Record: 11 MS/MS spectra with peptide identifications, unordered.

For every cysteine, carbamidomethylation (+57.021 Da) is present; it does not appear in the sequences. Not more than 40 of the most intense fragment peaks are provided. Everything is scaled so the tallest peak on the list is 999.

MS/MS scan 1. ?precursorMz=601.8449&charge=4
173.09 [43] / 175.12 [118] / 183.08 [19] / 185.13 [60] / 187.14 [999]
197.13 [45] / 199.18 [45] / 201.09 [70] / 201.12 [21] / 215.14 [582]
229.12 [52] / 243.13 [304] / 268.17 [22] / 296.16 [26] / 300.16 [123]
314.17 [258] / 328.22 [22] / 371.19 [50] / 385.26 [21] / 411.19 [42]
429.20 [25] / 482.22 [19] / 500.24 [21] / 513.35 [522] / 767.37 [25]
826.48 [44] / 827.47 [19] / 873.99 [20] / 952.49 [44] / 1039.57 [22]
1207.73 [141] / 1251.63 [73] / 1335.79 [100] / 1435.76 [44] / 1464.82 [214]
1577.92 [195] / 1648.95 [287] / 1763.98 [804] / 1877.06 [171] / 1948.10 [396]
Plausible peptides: {"TLLEAIDAIEQPKRPTDKPLR": "99%"}
Intensity explained: 94%
Precursor neutral mass: 2403.350 Da
Fragment matches: 173.09 -> internal-EA-CO, 175.12 -> y1, 183.08 -> internal-EA-H2O, 185.13 -> internal-AI, 187.14 -> a2, 197.13 -> b2-H2O, 201.09 -> internal-EA, 201.12 -> internal-ID-CO, 215.14 -> b2, 229.12 -> internal-ID, 243.13 -> internal-LE, 296.16 -> internal-LEA-H2O, 300.16 -> internal-AID, 314.17 -> internal-LEA, 328.22 -> b3, 371.19 -> internal-IEQ, 385.26 -> y3, 429.20 -> internal-EAID, 513.35 -> y4, 826.48 -> y7, 1207.73 -> y10, 1335.79 -> y11, 1464.82 -> y12, 1577.92 -> y13, 1648.95 -> y14, 1763.98 -> y15, 1877.06 -> y16, 1948.10 -> y17

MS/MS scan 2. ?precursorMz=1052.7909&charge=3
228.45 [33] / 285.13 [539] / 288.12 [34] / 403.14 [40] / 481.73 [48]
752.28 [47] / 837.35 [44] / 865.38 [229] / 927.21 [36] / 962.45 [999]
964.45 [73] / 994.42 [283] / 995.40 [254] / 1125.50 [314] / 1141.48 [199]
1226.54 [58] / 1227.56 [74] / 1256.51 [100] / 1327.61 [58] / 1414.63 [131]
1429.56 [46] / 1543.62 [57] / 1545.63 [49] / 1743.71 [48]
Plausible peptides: {"[+42.0106]-ADDAAHELEFDTADAGASTTYPMQCSALR": "90%"}
Intensity explained: 66%
Protein: Eukaryotic translation initiation factor 5A (BJF96_g2494, A0A2J8CAU8)
Precursor neutral mass: 3155.351 Da
Fragment matches: 403.14 -> internal-DTAD, 481.73 -> y8 2+, 752.28 -> b7, 865.38 -> b8, 962.45 -> y8, 994.42 -> b9, 1125.50 -> y9, 1141.48 -> b10, 1256.51 -> b11, 1327.61 -> y11, 1414.63 -> y12, 1543.62 -> b14

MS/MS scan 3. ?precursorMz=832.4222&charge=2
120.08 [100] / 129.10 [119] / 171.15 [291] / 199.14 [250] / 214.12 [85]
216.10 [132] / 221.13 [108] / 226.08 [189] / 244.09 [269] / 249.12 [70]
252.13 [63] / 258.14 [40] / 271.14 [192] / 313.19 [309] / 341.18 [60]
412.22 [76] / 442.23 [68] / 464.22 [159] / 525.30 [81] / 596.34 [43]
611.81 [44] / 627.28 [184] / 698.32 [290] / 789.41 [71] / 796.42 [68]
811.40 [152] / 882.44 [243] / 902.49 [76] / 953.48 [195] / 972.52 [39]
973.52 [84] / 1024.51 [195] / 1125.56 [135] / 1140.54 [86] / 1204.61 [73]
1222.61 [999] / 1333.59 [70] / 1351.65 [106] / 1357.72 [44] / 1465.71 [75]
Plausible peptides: {"VVNEPTAAALAYGMEK": "99%"}
Intensity explained: 81%
Protein: Iron-sulfur cluster biogenesis chaperone, mitochondrial (BJF96_g2420, A0A2J8CSB9)
Precursor neutral mass: 1662.830 Da
Fragment matches: 129.10 -> y1-H2O, 171.15 -> a2, 199.14 -> b2, 214.12 -> internal-VN, 216.10 -> internal-NE-CO, 226.08 -> internal-NE-H2O, 244.09 -> internal-NE, 258.14 -> y2-H2O, 313.19 -> b3, 341.18 -> internal-PTAA, 412.22 -> internal-PTAAA, 442.23 -> b4, 464.22 -> y4, 525.30 -> internal-PTAAAL, 611.81 -> y12 2+, 627.28 -> y5, 698.32 -> y6, 811.40 -> y7, 882.44 -> y8, 953.48 -> y9, 1024.51 -> y10, 1125.56 -> y11, 1204.61 -> y12-H2O, 1222.61 -> y12, 1351.65 -> y13, 1465.71 -> y14

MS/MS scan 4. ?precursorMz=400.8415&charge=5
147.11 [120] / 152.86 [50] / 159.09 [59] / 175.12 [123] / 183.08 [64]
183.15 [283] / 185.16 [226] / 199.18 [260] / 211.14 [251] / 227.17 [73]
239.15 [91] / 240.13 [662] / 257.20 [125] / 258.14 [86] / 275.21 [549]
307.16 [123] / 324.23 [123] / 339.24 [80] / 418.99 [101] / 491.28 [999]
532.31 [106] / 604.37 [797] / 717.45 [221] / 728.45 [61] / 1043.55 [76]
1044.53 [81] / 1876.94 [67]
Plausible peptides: {"AQKVEFEKPLILLSEKK": "90%"}
Intensity explained: 80%
Precursor neutral mass: 1999.171 Da
Fragment matches: 147.11 -> y1, 183.08 -> b2-NH3, 183.15 -> internal-PL-CO, 199.18 -> internal-LI-CO, 211.14 -> internal-PL, 227.17 -> internal-LI, 240.13 -> internal-EK-H2O, 257.20 -> y2-H2O, 258.14 -> internal-EK, 275.21 -> y2, 324.23 -> internal-PLI, 339.24 -> internal-KPL, 491.28 -> y4, 604.37 -> y5, 717.45 -> y6

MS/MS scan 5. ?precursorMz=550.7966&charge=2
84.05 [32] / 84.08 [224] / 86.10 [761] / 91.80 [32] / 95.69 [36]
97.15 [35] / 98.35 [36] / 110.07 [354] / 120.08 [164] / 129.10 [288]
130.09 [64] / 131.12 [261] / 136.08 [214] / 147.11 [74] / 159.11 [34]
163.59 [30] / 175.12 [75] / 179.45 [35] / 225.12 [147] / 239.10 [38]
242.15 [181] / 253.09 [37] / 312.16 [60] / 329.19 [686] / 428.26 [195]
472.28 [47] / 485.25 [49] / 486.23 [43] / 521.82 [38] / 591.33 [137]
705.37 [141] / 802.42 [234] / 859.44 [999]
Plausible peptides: {"IQGPNYVPGR": "99%"}
Intensity explained: 67%
Protein: Elongation factor 2 (BJF96_g2398, A0A2J8CTE7)
Precursor neutral mass: 1099.579 Da
Fragment matches: 84.05 -> imm(Q-NH3), 86.10 -> imm(L/I), 136.08 -> imm(Y), 175.12 -> y1, 225.12 -> b2-NH3, 242.15 -> b2, 312.16 -> y3-NH3, 329.19 -> y3, 428.26 -> y4, 591.33 -> y5, 705.37 -> y6, 802.42 -> y7, 859.44 -> y8

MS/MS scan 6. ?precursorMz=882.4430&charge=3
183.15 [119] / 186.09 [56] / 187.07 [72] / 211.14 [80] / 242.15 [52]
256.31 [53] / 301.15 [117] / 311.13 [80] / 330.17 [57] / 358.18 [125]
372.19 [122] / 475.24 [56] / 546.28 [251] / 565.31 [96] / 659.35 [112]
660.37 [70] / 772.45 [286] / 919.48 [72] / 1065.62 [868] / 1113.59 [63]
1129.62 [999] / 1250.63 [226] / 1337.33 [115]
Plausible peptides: {"TAQAINDFNNGEQLPLM[+15.9949]ILANWR": "90%"}
Intensity explained: 84%
Precursor neutral mass: 2644.307 Da
Fragment matches: 183.15 -> internal-LP-CO, 186.09 -> internal-AN, 187.07 -> internal-GE, 211.14 -> internal-LP, 242.15 -> internal-QL, 301.15 -> b3, 358.18 -> internal-PLM[+15.9949], 372.19 -> b4, 475.24 -> y3, 546.28 -> y4, 565.31 -> y9 2+, 659.35 -> y5, 772.45 -> y6, 919.48 -> y7, 1065.62 -> y9-CH4SO, 1129.62 -> y9

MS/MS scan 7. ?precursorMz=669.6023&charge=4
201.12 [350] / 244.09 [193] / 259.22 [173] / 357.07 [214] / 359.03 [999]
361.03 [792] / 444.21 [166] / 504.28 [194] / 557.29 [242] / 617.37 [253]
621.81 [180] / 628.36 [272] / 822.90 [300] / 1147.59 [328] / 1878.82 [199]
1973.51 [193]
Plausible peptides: {"SLQDIIAILGM[+15.9949]DELSEADKLTVER": "90%"}
Intensity explained: 30%
Protein: ATP synthase subunit beta (BJF96_g6246, A0A2J8CRE1)
Precursor neutral mass: 2674.380 Da
Fragment matches: 201.12 -> b2, 444.21 -> b4, 504.28 -> y4, 557.29 -> b5, 617.37 -> y5, 1147.59 -> y10

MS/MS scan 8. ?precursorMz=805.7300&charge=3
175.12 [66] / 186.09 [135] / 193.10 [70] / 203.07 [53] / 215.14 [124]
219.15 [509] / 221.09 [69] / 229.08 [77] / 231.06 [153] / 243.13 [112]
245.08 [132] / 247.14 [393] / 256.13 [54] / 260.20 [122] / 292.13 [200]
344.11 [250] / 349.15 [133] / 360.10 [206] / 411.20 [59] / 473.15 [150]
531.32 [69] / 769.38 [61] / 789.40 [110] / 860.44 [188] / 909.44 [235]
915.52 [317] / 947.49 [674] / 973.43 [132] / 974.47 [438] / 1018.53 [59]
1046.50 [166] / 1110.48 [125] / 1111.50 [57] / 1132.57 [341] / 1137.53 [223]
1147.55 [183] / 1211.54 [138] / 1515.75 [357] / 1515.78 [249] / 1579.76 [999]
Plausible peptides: {"VFAGYANLPGTITHGM[+15.9949]YSSASVR": "90%"}
Intensity explained: 46%
Precursor neutral mass: 2414.168 Da
Fragment matches: 175.12 -> y1, 219.15 -> a2, 247.14 -> b2, 256.13 -> internal-PGT, 292.13 -> internal-AGY, 349.15 -> internal-YAN, 769.38 -> y7, 909.44 -> y9-CH4SO, 973.43 -> y9, 1046.50 -> y10-CH4SO, 1110.48 -> y10, 1147.55 -> y11-CH4SO, 1211.54 -> y11, 1515.75 -> y15-CH4SO, 1579.76 -> y15

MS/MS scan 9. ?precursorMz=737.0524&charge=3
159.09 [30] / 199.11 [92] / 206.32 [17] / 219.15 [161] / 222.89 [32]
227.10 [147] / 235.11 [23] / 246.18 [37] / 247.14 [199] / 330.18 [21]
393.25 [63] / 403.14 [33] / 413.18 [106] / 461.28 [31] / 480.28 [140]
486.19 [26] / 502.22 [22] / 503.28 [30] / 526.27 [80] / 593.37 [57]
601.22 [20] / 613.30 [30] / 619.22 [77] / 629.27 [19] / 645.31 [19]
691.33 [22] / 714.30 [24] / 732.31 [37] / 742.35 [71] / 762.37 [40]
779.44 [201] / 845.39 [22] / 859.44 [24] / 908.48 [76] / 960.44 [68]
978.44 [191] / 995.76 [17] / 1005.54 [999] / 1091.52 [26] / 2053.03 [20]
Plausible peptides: {"VFITDDATDLIPEWLSFVK": "99%"}
Intensity explained: 86%
Precursor neutral mass: 2208.135 Da
Fragment matches: 159.09 -> imm(W), 199.11 -> internal-PE-CO, 219.15 -> a2, 227.10 -> internal-PE, 246.18 -> y2, 247.14 -> b2, 393.25 -> y3, 403.14 -> internal-TDDA, 413.18 -> internal-PEW, 461.28 -> b4, 480.28 -> y4, 503.28 -> y8 2+, 526.27 -> internal-IPEW, 593.37 -> y5, 613.30 -> internal-PEWLS, 691.33 -> b6, 762.37 -> b7, 779.44 -> y6, 845.39 -> b8-H2O, 908.48 -> y7, 960.44 -> b9-H2O, 978.44 -> b9, 1005.54 -> y8, 1091.52 -> b10

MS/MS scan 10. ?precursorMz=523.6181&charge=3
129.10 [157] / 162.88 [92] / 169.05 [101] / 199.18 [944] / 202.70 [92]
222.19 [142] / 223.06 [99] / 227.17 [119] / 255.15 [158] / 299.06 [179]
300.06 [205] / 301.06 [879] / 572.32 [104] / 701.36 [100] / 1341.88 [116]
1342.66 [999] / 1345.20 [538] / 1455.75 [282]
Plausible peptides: {"ILIQRDEETAQPR": "90%"}
Intensity explained: 51%
Precursor neutral mass: 1567.832 Da
Fragment matches: 199.18 -> a2, 227.17 -> b2, 255.15 -> y2-NH3, 572.32 -> y5, 701.36 -> y6, 1342.66 -> y11, 1455.75 -> y12

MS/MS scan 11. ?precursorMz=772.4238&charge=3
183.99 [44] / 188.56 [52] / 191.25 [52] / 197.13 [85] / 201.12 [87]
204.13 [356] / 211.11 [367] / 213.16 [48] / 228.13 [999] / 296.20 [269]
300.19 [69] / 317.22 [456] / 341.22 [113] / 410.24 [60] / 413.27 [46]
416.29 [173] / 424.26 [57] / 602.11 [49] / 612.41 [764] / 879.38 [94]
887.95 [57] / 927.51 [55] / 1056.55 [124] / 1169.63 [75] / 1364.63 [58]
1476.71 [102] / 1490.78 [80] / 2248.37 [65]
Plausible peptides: {"VQLSLVANPSHLEAEDPVVLGK": "90%"}
Intensity explained: 85%
Precursor neutral mass: 2314.250 Da
Fragment matches: 197.13 -> internal-PV, 201.12 -> internal-LS, 204.13 -> y2, 211.11 -> b2-NH3, 213.16 -> internal-LV, 228.13 -> b2, 296.20 -> internal-PVV, 300.19 -> y3-NH3, 317.22 -> y3, 341.22 -> b3, 410.24 -> b4-H2O, 416.29 -> y4, 612.41 -> y6, 927.51 -> y9, 1056.55 -> y10, 1490.78 -> y14

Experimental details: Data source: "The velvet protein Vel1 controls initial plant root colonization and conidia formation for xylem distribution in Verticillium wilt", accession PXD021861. Sample from Verticillium dahliae JR2. The study characterises the four velvet proteins of the plant-pathogenic fungus Verticillium dahliae (Vel1, Vel2, Vel3, Vos1) in development, secondary metabolism and tomato infection. For the proteomics part, GFP-tagged velvet proteins were affinity-purified from vegetative mycelium with GFP-Trap beads and compared with free GFP and wild-type controls to find interaction partners. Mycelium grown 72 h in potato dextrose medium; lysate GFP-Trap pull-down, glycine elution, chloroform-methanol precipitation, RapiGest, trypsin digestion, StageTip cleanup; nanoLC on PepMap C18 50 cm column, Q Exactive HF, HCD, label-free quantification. The proteins underwent trypsin digestion. Note that the instrument was Q Exactive HF. Fragments with a clear isotope pattern were recalculated as singly charged ions.